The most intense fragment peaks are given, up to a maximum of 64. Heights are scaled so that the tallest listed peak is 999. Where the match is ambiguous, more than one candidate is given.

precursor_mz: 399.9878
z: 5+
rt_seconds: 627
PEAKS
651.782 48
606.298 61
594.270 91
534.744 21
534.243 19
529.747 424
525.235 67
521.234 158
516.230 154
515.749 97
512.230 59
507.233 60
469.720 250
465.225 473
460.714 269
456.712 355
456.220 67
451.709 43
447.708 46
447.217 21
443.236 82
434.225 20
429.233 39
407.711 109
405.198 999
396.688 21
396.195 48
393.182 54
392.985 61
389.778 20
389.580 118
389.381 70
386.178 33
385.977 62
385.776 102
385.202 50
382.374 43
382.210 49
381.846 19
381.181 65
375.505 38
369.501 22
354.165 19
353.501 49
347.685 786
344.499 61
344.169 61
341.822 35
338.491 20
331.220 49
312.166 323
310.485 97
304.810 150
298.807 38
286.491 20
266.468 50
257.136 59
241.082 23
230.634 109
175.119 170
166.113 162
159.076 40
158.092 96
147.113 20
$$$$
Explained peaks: 175.119 y1; 331.220 y2; 166.113 y2++; 230.634 y3++; 312.166 y4++; 347.685 y5++; 405.198 y6++; 469.720 y7++; 534.243 y8++; 407.711 b6++; 465.225 b7++; 310.485 b7+++; 529.747 b8++; 353.501 b8+++; 594.270 b9++; 651.782 b10++; 158.092 y1-NH3; 443.236 y3-NH3; 606.298 y4-NH3; 396.195 y6-H2O++; 396.688 y6-NH3++; 460.714 y7-H2O++; 525.235 y8-H2O++; 456.220 b7-H2O++; 456.712 b7-NH3++; 521.234 b8-NH3++; 534.744 y8++ M+1
Call: KRDREEDEEDAYERR
Match probability: 99%
Lower-ranked matches: none found
Modifications: none; Formula: C79H126N28O33; Theoretical neutral mass: 1994.9042 Da; Explained intensity: 74%; Bond coverage: 9 of 14; Protein: RNA-binding protein 25 (RBM25, P49756); Organism: Homo sapiens; Observed mass: 1994.903 Da

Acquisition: The biological source of the sample is Homo sapiens. Experimental condition: strain: U2OS; treatment: hydroxyurea; time: 24 h; extract: His10-SUMO-2 conjugate purification (denaturing). Proteolytic enzyme: trypsin. For these spectra the fragmentation method was HCD.